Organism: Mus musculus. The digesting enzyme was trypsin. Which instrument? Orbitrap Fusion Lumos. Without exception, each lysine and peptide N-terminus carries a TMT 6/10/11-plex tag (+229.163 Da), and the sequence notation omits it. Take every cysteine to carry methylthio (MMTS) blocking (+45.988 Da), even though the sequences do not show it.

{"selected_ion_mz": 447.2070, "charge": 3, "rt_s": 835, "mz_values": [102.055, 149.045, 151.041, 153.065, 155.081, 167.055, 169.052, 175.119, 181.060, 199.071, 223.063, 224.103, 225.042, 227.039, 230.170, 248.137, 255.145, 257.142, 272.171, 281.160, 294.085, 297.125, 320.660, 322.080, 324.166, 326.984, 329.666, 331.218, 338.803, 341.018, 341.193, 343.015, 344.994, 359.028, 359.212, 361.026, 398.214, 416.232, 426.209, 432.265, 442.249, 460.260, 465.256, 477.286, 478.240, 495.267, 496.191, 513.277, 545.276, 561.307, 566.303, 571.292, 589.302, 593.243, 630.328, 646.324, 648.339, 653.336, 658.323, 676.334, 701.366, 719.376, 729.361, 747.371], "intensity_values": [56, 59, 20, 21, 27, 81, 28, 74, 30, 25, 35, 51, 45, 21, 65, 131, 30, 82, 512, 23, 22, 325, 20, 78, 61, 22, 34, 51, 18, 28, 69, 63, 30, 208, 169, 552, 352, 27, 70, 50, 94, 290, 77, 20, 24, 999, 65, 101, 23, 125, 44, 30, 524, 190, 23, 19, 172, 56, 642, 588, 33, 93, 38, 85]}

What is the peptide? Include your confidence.
* ETESAPGS(+79.97)PR [0.99]

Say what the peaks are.
y5-H3PO4+ (495.267), b4-H2O+ (658.323), b4+ (676.334), b3+ (589.302), y2+ (272.171), y4-H3PO4+ (398.214), y5++ (297.125), b2+ (460.260), y5+ (593.243), a4+ (648.339), b1+ (359.212), y5-H3PO4++ (248.137), a3+ (561.307), b2-H2O+ (442.249), a5+ (719.376), b5+ (747.371), internal PGS(+79.97) (322.080), y1+ (175.119), y3-H3PO4+ (341.193), whole tag (230.170), y4+ (496.191), imm. E (102.055), y7-H3PO4+ (653.336), a1+ (331.218), a2+ (432.265), y6-H3PO4+ (566.303), b5-H2O+ (729.361), y2-NH3+ (255.145), b3-H2O+ (571.292), internal PG (155.081)

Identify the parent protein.
La-related protein 1 (Larp1, Q6ZQ58), residues 491 to 500.

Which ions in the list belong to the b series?
b1, b2, b3, b4 and b5.

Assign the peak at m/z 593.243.
The peak at m/z 593.243 is assigned to y5+, which represents the last 5 residues (PGSPR), charge 1+.